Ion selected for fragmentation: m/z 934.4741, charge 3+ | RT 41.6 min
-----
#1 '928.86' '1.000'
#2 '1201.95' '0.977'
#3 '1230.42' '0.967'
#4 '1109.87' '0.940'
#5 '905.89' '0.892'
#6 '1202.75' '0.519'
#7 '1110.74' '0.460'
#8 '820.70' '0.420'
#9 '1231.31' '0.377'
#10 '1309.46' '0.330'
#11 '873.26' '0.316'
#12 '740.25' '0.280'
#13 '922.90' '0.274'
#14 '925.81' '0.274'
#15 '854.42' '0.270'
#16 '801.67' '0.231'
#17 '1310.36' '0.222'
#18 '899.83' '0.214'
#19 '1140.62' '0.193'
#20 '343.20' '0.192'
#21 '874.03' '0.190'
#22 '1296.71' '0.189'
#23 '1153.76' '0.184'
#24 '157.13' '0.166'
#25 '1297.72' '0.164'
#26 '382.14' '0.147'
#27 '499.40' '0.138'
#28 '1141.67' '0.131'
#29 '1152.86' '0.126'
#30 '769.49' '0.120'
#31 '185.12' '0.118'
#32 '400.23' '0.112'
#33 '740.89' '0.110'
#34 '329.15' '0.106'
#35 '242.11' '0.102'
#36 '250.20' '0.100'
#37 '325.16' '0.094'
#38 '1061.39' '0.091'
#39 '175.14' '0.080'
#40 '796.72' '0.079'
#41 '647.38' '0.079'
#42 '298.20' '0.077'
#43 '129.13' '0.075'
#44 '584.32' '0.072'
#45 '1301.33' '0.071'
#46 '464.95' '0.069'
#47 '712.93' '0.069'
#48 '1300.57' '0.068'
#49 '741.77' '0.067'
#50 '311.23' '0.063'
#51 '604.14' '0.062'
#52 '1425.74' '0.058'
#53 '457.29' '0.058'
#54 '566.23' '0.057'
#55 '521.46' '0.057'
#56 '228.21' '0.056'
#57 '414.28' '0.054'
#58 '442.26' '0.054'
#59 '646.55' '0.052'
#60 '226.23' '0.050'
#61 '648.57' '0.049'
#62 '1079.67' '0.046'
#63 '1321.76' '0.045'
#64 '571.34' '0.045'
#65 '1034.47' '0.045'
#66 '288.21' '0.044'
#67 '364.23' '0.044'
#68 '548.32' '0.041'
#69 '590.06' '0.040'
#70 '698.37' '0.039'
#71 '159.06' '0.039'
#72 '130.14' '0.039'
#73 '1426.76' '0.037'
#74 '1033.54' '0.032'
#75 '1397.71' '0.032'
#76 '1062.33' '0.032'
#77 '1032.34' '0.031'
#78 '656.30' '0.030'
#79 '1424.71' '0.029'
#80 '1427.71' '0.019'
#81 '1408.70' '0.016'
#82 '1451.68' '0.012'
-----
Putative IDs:
* SPGTGPSPFSSSLGHINHLGGSLDRAPR (99%)
PTMs: none | Chemical formula: C120H189N39O39 | Mass error: -0.0 ppm | Intensity explained: 52% | From protein: NEDD4-binding protein 3 (N4bp3, Q8C7U1) | Protein's organism: Mus musculus | Precursor neutral mass: 2800.400 Da
Peak labels:
157.13: a2+ or y1-H2O+
175.14: y1+
185.12: b2+
242.11: b3+
250.20: y4++
325.16: b4-H2O+ or y3-H2O+
343.20: y3+ or b4+
382.14: b5-H2O+
400.23: b5+
464.95: y9++
499.40: y4+
521.46: y10++
584.32: b7+
590.06: y11++
740.25: y21+++
769.49: y22+++
801.67: y23+++
820.70: y24+++ or b25+++
854.42: y25+++ or y8-NH3+
873.26: y26+++
905.89: y27+++
1061.39: y20++
1109.87: y21++
1201.95: y23++
1230.42: y24++ or b25++
1309.46: y26++

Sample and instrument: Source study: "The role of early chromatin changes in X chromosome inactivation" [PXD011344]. Sample organism: Mus musculus. The protease used was trypsin. Instrument and fragmentation method: Orbitrap Fusion, HCD. MS2 resolution: low (0.5 m/z tolerance).